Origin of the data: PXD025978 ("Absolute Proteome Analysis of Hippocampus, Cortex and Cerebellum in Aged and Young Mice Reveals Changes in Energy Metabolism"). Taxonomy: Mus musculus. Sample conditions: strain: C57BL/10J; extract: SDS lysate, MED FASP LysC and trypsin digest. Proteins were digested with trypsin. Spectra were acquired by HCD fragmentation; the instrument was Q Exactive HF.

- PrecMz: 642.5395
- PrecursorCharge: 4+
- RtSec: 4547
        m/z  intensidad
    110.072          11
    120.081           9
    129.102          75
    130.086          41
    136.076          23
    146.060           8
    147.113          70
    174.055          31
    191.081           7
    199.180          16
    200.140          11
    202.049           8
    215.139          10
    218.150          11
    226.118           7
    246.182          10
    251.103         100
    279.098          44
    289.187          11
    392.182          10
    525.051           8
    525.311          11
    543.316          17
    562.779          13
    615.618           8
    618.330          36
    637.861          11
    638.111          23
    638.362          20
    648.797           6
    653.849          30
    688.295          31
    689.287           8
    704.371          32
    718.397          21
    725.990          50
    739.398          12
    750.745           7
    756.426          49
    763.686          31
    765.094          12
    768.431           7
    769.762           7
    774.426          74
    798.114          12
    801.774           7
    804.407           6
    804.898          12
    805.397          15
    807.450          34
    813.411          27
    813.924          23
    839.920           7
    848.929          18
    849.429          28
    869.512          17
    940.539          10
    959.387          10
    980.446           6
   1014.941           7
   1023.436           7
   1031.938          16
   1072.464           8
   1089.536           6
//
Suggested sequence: DYLLCDYNRDGDSYRSPWSNK, fairly confident
Modified residues: none; Formula: C111H159N31O38S; Calculated mass: 2566.1183 Da; From protein: F-actin-capping protein subunit beta (Capzb, P47757); Location: 58-78; Organism: Mus musculus; Precursor neutral mass: 2566.129 Da
Labelled peaks: y1-H2O+ 129.102, y1-NH3+ 130.086, imm Y 136.076, y1+ 147.113, a2+ 251.103, b2+ 279.098, b3+ 392.182, y9++ 562.779, y15+++ 615.618, y11++ 648.797, y17+++ 688.295, y18+++ 725.990, y19+++ 763.686, y17++ 1031.938